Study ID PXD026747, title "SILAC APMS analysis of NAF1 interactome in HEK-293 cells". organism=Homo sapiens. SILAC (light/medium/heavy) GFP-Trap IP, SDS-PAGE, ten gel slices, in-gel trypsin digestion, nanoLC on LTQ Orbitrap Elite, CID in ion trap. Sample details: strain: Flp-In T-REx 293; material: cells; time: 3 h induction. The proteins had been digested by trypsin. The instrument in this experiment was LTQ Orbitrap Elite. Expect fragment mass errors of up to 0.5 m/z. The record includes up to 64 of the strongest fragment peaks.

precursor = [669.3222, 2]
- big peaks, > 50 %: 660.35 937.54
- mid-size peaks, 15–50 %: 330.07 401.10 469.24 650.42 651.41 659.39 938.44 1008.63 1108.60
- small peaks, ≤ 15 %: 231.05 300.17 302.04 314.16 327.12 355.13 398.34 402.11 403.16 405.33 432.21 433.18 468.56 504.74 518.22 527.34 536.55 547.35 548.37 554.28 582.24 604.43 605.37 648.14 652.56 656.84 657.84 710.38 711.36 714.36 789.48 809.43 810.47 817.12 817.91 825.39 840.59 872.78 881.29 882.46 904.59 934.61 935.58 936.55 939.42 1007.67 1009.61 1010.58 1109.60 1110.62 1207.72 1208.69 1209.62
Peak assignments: y7 = 711.36, y9 = 937.54, y9^2+ = 469.24, y10 = 1008.63, y10^2+ = 504.74, y11^2+ = 554.28, b2 = 231.05, b3 = 330.07, b4 = 401.10, b7 = 714.36, a3 = 302.04, parent-18^2+ = 660.35, b4 13C = 402.11, y9 13C = 938.44, y10 13C = 1009.61
ID: DDVAPESGDTTVK(+4.03) 0.99
Mods: a SILAC label on K13 | Elemental formula: C54H84[2H]4N14O25 | Theoretical neutral mass: 1336.6296 Da | Precursor error: +0.2 ppm | Intensity explained: 46% | Cleavages seen: 5 of 12 | Protein match: Ribosomal L1 domain-containing protein 1 (RSL1D1, O76021) | Measured neutral mass: 1336.630 Da | Order not fixed by the main ion series: P5-E6, G8-K13